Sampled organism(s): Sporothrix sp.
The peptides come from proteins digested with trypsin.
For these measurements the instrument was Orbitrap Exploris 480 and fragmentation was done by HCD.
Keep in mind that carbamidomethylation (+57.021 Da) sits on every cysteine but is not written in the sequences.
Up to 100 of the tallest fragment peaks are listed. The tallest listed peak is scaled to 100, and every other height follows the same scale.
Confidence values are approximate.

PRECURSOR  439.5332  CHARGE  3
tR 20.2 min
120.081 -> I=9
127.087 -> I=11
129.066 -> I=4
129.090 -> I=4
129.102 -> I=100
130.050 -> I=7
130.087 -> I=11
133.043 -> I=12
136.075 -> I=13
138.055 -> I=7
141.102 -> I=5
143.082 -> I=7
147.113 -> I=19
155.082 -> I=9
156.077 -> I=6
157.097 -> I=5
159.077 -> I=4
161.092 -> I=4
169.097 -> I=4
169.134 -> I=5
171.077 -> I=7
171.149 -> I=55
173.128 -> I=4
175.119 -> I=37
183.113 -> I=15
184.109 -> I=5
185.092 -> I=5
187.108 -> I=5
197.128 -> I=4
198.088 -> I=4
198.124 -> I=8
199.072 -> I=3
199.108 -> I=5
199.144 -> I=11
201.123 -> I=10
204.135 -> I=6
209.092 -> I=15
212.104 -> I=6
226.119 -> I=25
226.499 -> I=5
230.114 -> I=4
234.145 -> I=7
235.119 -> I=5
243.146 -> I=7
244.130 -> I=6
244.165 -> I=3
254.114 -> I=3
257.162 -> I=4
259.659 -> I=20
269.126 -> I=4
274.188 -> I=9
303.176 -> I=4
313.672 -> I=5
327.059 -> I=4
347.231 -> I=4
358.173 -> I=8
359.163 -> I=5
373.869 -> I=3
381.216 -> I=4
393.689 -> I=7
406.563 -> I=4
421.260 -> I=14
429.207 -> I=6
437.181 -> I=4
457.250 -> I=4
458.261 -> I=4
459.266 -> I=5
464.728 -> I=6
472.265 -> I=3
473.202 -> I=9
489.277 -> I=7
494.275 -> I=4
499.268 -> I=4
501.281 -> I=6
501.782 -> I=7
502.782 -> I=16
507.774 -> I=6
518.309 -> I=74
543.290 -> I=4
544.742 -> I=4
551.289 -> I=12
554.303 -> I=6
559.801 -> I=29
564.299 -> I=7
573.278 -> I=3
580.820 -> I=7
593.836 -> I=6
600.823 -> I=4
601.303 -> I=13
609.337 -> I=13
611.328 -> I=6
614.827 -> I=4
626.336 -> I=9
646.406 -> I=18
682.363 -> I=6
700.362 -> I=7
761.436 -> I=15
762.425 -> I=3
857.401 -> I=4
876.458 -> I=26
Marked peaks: 133.043 [immonium C(cam)], 175.119 [y1+], 201.123 [a2+], 313.672 [y5++], 393.689 [y6++], 429.207 [y7++], 464.728 [y8++], 489.277 [y4+], 544.742 [y9++], 626.336 [y5+], 857.401 [y7+]
Shortlist: {"EVCAACHSLNR": "very likely"}
Modified residues: only the fixed ones | Calculated monoisotopic mass: 1315.5761 Da | Precursor mass error: +1.2 ppm | Cleavages seen: 7 of 10 | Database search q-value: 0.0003 | Protein: quinol--cytochrome-c reductase (CYT1, A0ABP0DC46) | Measured neutral mass: 1315.578 Da | Residues whose order the peaks leave open: E1-V2, S8-N10